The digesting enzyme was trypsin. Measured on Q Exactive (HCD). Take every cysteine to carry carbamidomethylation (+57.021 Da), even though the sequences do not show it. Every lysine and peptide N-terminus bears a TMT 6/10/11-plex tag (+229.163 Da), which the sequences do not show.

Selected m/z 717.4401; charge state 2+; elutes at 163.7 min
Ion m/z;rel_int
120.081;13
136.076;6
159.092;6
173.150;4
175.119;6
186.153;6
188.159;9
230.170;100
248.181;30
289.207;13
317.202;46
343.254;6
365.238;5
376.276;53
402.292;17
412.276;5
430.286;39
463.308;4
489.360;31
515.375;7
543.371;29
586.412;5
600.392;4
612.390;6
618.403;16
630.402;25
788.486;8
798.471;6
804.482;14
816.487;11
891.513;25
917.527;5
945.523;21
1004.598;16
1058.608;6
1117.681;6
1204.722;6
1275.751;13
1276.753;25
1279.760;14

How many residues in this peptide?
Residue count: 8.

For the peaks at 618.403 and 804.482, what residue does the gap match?
Delta = 186.079; match: tryptophan (W) (residue mass 186.079).

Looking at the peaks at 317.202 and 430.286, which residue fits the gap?
A residue mass of 113.084, that of leucine or isoleucine (L/I), matches the observed gap of 113.084.

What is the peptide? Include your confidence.
SILSWELK
Posterior probability: 0.99
Next best: nothing close

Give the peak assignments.
- y1 +K, 376.276
- y2 +L, 489.360
- y3 +E, 618.403
- y4 +W, 804.482
- y5 +S, 891.513
- y6 +L, 1004.598
- y7 +I, 1117.681
- b1 +S, 317.202
- b2 +I, 430.286
- b3 +L, 543.371
- b4 +S, 630.402
- b5 +W, 816.487
- b6 +E, 945.523
- b7 +L, 1058.608
- y3-H2O, 600.392
- b2-H2O, 412.276
- b4-H2O, 612.390
- b5-H2O, 798.471
- a1, 289.207
- a2, 402.292
- a3, 515.375
- a5, 788.486
- a6, 917.527
- imm. W, 159.092
- whole tag, 230.170

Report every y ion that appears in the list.
y1, y2, y3, y4, y5, y6 and y7.

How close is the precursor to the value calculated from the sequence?
Calc. m/z 717.4420, error -2.7 ppm.

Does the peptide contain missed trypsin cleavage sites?
Missed sites: 0.

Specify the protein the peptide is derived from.
Interferon alpha/beta receptor 2 (IFNAR2, P48551), residues 50 to 57.